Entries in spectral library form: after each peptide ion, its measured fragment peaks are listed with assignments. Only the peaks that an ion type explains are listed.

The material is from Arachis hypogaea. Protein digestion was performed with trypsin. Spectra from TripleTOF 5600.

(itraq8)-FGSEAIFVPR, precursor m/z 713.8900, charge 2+
175.119;36 [y1]
272.169;37 [y2]
424.280;21 [a1]
452.284;53 [b1]
596.339;17 [b3]
702.443;34 [y6]
707.371;15 [b4-H2O]
796.427;34 [b5]
909.482;36 [b6]
918.506;16 [y8]
975.515;100 [y9]
1056.557;23 [b7]
1155.656;15 [b8]
Match confidence: 0.99